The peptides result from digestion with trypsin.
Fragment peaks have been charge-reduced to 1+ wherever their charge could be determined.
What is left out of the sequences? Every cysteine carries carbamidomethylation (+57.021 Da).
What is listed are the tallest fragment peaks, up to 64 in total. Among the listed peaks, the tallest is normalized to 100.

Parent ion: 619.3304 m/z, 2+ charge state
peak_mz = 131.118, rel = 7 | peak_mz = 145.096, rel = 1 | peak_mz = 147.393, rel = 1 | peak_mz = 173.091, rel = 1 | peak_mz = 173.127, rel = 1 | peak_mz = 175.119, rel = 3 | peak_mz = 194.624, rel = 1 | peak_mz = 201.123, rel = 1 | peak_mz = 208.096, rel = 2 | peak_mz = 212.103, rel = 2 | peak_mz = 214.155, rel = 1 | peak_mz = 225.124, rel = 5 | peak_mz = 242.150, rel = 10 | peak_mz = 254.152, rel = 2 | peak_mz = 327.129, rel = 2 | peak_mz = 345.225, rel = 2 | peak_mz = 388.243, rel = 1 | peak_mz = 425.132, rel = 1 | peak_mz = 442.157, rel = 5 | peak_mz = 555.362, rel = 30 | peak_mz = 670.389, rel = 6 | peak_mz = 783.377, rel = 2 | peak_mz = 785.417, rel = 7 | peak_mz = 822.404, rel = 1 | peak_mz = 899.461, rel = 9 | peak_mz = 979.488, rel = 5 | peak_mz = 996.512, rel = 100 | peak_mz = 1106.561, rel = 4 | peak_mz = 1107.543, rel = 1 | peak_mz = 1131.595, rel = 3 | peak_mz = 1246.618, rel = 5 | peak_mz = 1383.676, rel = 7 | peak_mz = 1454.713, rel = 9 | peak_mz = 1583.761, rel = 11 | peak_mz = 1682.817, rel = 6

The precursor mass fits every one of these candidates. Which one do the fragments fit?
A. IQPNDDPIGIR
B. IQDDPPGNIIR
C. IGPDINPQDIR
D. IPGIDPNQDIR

Answer: A
Compare the matched b and y ions: 8 for A, 3 for B, 1 for C and 1 for D.

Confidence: almost certain
What each peak is:
- y1, 175.12
- internal PN, 212.10
- a2, 214.16
- b2-NH3, 225.12
- b2, 242.15
- internal PND, 327.13
- y3, 345.23
- internal PNDD, 442.16
- y5, 555.36
- y6, 670.39
- y7, 785.42
- y8, 899.46
- y9-NH3, 979.49
- y9, 996.51
- y10-H2O, 1106.56
- y10-NH3, 1107.54